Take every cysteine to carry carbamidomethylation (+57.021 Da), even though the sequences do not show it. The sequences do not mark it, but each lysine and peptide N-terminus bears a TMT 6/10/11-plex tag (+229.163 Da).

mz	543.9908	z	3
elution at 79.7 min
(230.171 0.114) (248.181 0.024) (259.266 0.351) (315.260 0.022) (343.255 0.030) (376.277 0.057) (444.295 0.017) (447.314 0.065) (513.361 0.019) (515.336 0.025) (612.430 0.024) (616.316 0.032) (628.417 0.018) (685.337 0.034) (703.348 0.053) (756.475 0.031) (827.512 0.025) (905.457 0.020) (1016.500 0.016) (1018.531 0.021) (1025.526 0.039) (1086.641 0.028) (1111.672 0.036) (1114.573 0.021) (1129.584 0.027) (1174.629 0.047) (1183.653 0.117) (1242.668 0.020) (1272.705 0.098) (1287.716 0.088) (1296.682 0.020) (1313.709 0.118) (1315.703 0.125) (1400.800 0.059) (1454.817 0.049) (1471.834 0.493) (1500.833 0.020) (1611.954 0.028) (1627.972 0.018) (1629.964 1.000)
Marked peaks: y1 376.277, y2 447.314, y6 905.457, y9 1174.629, y10 1287.716, b1 343.255, b3 513.361, b4 612.430, b9 1183.653, a1 315.260, prec 1629.964, cleaved tag 230.171
Match: LLGVIYASDAK + a sodium ion in place of a proton (+21.982 Da) (site open)
Match confidence: 40%

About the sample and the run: The biological source of the sample is Bacillus subtilis PY79. Digest: trypsin. Tandem mass spectra were obtained on Orbitrap Fusion.